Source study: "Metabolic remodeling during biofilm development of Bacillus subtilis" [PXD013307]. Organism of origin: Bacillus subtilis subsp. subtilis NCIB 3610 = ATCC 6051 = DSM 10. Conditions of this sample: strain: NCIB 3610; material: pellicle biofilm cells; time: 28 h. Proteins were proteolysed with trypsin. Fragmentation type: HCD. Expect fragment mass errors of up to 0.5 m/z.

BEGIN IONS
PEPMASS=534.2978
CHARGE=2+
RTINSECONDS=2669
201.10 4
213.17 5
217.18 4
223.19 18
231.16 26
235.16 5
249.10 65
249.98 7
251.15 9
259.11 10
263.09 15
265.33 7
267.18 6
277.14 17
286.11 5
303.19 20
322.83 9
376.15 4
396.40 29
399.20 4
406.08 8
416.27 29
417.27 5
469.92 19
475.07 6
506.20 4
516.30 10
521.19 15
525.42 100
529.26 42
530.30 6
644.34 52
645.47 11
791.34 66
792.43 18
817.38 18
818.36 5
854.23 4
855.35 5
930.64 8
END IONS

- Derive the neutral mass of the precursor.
  Using (m/z − 1.00728) × 2, the mass is 1066.581 Da.

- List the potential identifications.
    EFFDLLKR: 99%

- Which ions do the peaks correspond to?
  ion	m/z
a2	249.10
b2-H2O	259.11
y4++	265.33
b2	277.14
y2-NH3	286.11
y2	303.19
y5++	322.83
y6++	396.40
y3-NH3	399.20
b3-H2O	406.08
y3	416.27
y3 isotope	417.27
y7++	469.92
b4-H2O	521.19
parent-H2O++	525.42
y4	529.26
y4 isotope	530.30
y5	644.34
y5 isotope	645.47
y6	791.34
y6 isotope	792.43

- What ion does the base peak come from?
  The annotation at m/z 525.42 is parent-H2O++, which stands for the whole peptide after loss of water.